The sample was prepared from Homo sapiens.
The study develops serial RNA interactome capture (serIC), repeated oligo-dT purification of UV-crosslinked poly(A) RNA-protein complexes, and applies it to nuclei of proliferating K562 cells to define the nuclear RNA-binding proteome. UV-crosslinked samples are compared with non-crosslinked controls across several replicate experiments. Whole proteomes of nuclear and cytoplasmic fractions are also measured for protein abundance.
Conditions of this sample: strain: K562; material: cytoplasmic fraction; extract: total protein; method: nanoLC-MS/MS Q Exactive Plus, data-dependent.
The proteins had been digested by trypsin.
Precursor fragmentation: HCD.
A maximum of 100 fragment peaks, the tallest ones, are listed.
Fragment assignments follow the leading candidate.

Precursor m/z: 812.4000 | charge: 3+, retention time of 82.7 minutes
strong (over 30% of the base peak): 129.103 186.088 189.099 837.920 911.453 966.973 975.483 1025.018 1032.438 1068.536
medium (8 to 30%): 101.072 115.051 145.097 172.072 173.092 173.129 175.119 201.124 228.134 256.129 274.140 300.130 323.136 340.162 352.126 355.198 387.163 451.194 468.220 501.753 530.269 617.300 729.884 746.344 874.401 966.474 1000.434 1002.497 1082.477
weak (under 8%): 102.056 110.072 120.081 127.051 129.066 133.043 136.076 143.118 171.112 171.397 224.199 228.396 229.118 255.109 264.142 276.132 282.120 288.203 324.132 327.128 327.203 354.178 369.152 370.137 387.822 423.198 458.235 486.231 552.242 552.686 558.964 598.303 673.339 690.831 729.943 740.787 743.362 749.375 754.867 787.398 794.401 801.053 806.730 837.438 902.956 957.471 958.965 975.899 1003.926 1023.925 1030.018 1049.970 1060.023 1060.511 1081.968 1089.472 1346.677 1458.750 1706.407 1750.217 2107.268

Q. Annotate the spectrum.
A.
imm. Q	101.072
imm. E	102.056
b2	115.051
imm. F	120.081
b3	172.072
y1	175.119
internal GQ	186.088
internal DI-CO	201.124
internal VQ	228.134
internal DI	229.118
b4-H2O	282.120
b4	300.130
b5-H2O	369.152
b5-NH3	370.137
b5	387.163
a6	458.235
b6-H2O	468.220
b6	486.231
y9²⁺	501.753
y5	530.269
y6	617.300
y12²⁺	673.339
y13²⁺	729.884
y7	746.344
y14²⁺	787.398
p-NH3³⁺	806.730
y15²⁺	837.920
y8	874.401
y16²⁺	911.453
y17-H2O²⁺	966.474
y17-NH3²⁺	966.973
y17²⁺	975.483
y9	1002.497
y18²⁺	1025.018
y19-NH3²⁺	1060.023
y19²⁺	1068.536
y13	1458.750

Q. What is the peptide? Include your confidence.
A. GGGQSVQFTDIETLKQESPNGSR
ID confidence: very high
Not ruled out: n/a

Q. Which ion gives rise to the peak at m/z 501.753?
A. Ion y9²⁺ is the peak at m/z 501.753: the last 9 residues (KQESPNGSR), charge 2+.